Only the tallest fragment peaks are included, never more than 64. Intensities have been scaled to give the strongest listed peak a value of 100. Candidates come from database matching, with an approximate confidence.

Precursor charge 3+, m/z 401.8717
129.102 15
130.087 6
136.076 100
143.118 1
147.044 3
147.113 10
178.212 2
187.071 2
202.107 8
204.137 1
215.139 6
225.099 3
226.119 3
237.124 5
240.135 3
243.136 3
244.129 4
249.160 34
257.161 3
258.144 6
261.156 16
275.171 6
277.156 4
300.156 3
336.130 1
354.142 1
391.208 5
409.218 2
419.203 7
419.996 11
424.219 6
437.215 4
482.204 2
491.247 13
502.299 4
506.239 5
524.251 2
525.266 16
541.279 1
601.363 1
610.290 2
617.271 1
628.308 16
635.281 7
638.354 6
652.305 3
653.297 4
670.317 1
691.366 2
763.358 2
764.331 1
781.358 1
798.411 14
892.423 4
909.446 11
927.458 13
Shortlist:
  YIEGLHSEQK (firm)
Mods: none; Molecular formula: C53H82N14O18; Mass error: +0.1 ppm; Share of listed intensity explained: 68%; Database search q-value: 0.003; Observed mass: 1202.593 Da; Residues whose order the peaks leave open: Y1-I2, G4-L5, S7-E8
Peak identities: 147.113 [y1] | 275.171 [y2] | 491.247 [y4] | 628.308 [y5] | 798.411 [y7] | 927.458 [y8] | 277.156 [b2] | 129.102 [y1-H2O] | 130.087 [y1-NH3] | 257.161 [y2-H2O] | 258.144 [y2-NH3] | 237.124 [y4-H2O(2+)] | 610.290 [y5-H2O] | 909.446 [y8-H2O] | 249.160 [a2] | 187.071 [EG internal] | 215.139 [IE-CO internal] | 225.099 [HS internal] | 243.136 [IE internal] | 300.156 [IEG internal] | 336.130 [HSE-H2O internal] | 354.142 [HSE internal] | 437.215 [EGLH internal] | 482.204 [HSEQ internal] | 136.076 [imm. Y]

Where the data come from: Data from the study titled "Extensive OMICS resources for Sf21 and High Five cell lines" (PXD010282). Species listed for the study: Spodoptera frugiperda and Trichoplusia ni. Sample conditions: strain: High Five; material: cells; extract: tryptic peptides, high pH reversed-phase prefractionated; method: MaxQuant Andromeda peak list, HCD FTMS. Proteolytic enzyme: trypsin. Charge deconvolution was applied to those fragments whose charge was readable.